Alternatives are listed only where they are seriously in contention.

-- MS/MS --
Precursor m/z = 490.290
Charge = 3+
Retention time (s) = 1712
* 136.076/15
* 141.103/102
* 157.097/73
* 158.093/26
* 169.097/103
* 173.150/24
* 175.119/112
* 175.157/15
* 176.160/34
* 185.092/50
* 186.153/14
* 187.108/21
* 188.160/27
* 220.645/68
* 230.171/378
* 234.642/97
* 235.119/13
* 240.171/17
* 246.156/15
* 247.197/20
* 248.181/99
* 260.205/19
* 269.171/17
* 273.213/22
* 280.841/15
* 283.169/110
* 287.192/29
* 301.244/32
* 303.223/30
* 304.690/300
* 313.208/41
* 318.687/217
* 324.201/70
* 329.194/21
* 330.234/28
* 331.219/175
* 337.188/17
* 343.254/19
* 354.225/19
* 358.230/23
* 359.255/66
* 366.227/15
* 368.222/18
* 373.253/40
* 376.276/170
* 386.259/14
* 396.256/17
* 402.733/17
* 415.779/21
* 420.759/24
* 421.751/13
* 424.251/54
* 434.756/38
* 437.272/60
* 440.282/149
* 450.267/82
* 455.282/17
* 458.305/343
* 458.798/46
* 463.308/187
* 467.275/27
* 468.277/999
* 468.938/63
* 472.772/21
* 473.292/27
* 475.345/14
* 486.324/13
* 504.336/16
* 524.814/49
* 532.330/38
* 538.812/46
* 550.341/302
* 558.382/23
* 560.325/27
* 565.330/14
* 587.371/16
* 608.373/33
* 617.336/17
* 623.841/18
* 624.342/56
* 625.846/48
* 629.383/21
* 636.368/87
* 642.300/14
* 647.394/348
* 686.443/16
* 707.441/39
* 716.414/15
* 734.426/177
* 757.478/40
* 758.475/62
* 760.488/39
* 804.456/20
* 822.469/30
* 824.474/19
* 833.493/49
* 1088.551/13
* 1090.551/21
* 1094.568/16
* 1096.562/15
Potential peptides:
1. (+229.16)-THPAVSPSSK(+229.16) (almost certain, 99%)
Modified residues: a TMT 6/10/11-plex tag on the N-terminus and a TMT 6/10/11-plex tag on K10
Elemental formula: C59[13C]8H111N15[15N]2O19
Matched intensity: 61%
Backbone bonds with an ion: 9 of 9
From protein: Ankyrin-2 (Ank2, Q8C8R3)
Location: 1772-1781
Organism: Mus musculus
Annotation: 141.103 PA-CO internal; 157.097 SP-CO internal; 169.097 PA internal; 185.092 SP internal; 187.108 VS internal; 230.171 cleaved tag; 234.642 b2++; 235.119 HP internal; 283.169 b3++; 303.223 a1; 318.687 b4++; 324.201 y4++; 331.219 b1; 368.222 b5++; 376.276 y1; 402.733 b6-H2O++; 440.282 a2; 450.267 b2-H2O; 463.308 y2; 468.277 b2; 532.330 y3-H2O; 550.341 y3; 565.330 b3; 608.373 a4; 629.383 y4-H2O; 636.368 b4; 647.394 y4; 716.414 y5-H2O; 734.426 y5; 804.456 b6-H2O; 822.469 b6; 833.493 y6

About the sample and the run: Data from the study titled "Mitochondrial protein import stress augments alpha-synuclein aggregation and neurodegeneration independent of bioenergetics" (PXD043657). organism=Mus musculus. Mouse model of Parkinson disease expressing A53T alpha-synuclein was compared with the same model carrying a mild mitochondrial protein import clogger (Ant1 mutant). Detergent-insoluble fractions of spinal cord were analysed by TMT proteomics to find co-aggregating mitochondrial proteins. Sample details: material: spinal cord, Triton X-100 insoluble fraction; extract: 0.5% Triton X-100 insoluble fraction. Proteins were cut into peptides with trypsin. Recorded on Orbitrap Fusion Lumos.